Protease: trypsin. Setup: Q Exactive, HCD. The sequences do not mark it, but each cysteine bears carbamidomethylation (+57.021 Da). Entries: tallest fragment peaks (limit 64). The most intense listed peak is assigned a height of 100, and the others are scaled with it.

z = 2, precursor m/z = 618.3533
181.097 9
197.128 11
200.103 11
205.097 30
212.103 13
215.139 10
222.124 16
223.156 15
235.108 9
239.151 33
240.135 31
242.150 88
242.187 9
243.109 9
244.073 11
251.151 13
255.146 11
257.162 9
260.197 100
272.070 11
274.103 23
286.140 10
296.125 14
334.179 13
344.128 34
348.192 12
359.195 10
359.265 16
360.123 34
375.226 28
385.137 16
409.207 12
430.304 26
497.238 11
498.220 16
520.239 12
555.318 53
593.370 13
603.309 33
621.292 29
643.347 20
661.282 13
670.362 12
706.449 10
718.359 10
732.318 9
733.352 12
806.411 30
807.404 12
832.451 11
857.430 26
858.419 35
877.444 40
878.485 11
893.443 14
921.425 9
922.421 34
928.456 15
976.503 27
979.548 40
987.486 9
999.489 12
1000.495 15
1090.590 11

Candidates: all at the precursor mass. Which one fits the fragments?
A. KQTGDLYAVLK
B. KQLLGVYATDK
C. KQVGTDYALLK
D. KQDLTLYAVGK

Candidate A. A count of matched b and y ions gives 12 for A, 2 for B, 4 for C and 2 for D.

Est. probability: 0.99
What each peak is:
mz,ion
260.197,y2
359.265,y3
430.304,y4
593.370,y5
706.449,y6
878.485,y8
979.548,y9
257.162,b2
643.347,b6
806.411,b7
877.444,b8
976.503,b9
242.187,y2-H2O
1090.590,y10-NH3
239.151,b2-H2O
240.135,b2-NH3
274.103,internal TGD
286.140,internal GDL
334.179,internal YAV
348.192,internal LYA
Probably mixed in: AVAAGMNPM[Oxidation]DLK/2 at m/z 617.30, with b3 242.150, y3 375.226, y6 733.352, y8 921.425